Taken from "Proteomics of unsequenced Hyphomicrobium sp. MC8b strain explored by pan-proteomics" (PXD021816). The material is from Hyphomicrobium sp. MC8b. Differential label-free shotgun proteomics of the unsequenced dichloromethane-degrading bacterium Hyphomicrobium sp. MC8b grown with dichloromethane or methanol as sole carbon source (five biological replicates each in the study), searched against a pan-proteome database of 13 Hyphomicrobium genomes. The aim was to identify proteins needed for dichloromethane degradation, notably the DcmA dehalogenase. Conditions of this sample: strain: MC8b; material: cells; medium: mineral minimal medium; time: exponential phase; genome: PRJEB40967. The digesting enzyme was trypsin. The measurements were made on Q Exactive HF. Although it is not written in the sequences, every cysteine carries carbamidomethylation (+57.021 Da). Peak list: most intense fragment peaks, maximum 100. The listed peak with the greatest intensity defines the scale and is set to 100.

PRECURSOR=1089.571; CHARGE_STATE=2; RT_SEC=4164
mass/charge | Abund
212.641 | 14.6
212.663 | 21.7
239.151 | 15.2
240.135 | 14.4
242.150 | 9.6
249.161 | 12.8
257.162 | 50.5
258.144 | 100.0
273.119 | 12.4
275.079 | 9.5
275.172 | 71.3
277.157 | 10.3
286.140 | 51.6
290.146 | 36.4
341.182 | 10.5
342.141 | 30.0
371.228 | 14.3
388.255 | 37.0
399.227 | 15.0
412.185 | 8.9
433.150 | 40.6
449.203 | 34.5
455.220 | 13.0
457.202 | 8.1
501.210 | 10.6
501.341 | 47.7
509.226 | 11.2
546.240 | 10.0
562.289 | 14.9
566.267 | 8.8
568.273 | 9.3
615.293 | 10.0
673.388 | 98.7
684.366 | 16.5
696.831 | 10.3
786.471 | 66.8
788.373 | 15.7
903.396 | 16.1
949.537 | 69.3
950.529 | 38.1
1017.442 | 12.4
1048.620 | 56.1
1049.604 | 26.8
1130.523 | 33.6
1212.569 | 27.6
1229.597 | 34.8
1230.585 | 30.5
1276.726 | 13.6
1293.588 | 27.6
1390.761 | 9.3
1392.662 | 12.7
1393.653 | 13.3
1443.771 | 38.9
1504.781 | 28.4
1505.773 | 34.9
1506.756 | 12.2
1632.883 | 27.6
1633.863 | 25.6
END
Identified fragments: 242.150 [IQ internal] | 249.161 [YI-CO internal] | 257.162 [y(2)-H2O] | 258.144 [y(2)-NH3] | 273.119 [b(3)] | 275.079 [NC internal] | 275.172 [y(2)] | 277.157 [YI internal] | 286.140 [IGD internal] | 371.228 [y(3)-NH3] | 388.255 [y(3)] | 399.227 [IGDL internal] | 433.150 [b(4)] | 449.203 [YIGD internal] | 457.202 [NDNI internal] | 501.341 [y(4)] | 509.226 [b(9)²⁺] | 546.240 [b(5)] | 615.293 [b(11)²⁺] | 673.388 [y(6)] | 696.831 [b(12)²⁺] | 786.471 [y(7)] | 788.373 [b(7)] | 903.396 [b(8)] | 949.537 [y(8)] | 1017.442 [b(9)] | 1048.620 [y(9)] | 1130.523 [b(10)] | 1212.569 [b(11)-NH3] | 1229.597 [b(11)] | 1390.761 [y(12)] | 1392.662 [b(12)] | 1393.653 [b(12) 13C] | 1504.781 [y(13)] | 1505.773 [y(13) 13C] | 1632.883 [y(14)]
What it could be:
* SANCLKNDNIVYIGDLIQK, probability 0.90
Calculated mass: 2177.1151 Da
Explained intensity: 72%
Bonds covered: 14 of 18
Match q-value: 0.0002
Stretches of unproven order: S1-N3, G14-D15, Q18-K19